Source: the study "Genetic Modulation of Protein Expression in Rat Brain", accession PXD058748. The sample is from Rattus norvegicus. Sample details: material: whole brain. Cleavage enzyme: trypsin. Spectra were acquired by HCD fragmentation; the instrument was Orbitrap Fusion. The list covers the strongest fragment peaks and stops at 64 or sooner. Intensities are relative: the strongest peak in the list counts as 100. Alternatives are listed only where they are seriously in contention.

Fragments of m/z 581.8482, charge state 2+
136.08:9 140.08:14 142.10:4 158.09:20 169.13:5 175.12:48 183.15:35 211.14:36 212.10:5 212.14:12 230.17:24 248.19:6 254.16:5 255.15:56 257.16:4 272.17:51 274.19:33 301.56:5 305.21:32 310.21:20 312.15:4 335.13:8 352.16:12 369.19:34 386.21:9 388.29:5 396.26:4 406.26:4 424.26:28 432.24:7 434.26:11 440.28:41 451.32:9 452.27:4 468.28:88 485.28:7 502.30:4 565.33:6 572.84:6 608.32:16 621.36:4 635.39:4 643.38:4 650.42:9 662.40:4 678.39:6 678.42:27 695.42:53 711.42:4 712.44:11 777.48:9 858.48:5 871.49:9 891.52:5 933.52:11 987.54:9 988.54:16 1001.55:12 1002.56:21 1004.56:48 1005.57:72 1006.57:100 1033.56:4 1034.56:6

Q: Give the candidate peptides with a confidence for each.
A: [TMTpro]-YPIVNPR 99%

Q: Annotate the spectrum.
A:
m/z 136.08: imm Y
m/z 158.09: y1-NH3
m/z 175.12: y1
m/z 183.15: internal PI-CO
m/z 211.14: internal PI
m/z 212.10: internal NP
m/z 254.16: y2-H2O
m/z 255.15: y2-NH3
m/z 272.17: y2
m/z 305.21: whole tag
m/z 310.21: internal PIV
m/z 369.19: y3-NH3
m/z 386.21: y3
m/z 424.26: internal PIVN
m/z 440.28: a1
m/z 468.28: b1
m/z 485.28: y4
m/z 565.33: b2
m/z 572.84: p-H2O++
m/z 650.42: a3
m/z 678.39: y6-NH3
m/z 678.42: b3
m/z 695.42: y6
m/z 777.48: b4
m/z 891.52: b5

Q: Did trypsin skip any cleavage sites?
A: It has none.

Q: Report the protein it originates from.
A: Aggrecan core protein (Acan, P07897), residues 643 to 649 (other genes whose proteins hold it: 2).

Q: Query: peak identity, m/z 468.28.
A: What appears at m/z 468.28 is b1, namely the first residue (Y), charge 1+.

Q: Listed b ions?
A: b1, b2, b3, b4 and b5.